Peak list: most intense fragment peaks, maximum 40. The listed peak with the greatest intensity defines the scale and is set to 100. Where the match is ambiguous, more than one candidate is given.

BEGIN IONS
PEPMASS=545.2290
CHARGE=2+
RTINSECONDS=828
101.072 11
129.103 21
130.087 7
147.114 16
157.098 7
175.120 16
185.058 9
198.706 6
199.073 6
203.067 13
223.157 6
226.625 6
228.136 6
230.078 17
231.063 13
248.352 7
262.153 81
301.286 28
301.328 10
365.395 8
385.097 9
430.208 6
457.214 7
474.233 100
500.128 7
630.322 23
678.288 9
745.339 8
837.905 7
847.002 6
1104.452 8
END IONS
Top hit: DDNDGVPDSR
Confidence: 99%
Taxon: Homo sapiens
Cleavage: one end was not made by the enzyme
Identified fragments: 129.103 int GV-CO, 157.098 int GV, 175.120 y1+, 203.067 a2+, 230.078 int DN, 231.063 b2+, 262.153 y2+, 474.233 y4+, 500.128 b5-NH3+, 630.322 y6+

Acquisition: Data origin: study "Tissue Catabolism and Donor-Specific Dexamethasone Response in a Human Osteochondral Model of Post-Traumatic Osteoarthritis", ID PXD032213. Sampled organism(s): Homo sapiens. Sample conditions: material: explant culture medium; clinical group: normal (Collins grade 0-1); treatment: mechanical injury + TNF-alpha/IL-6/sIL-6R; dose: 60% strain impact; 25 ng/mL TNF-alpha + 50 ng/mL IL-6 + 250 ng/mL sIL-6R; time: pooled medium days 3-21; medium: low-glucose phenol red-free DMEM. The peptides come from proteins digested with trypsin. Peptides were fragmented with HCD and the spectra were recorded on Q Exactive HF-X.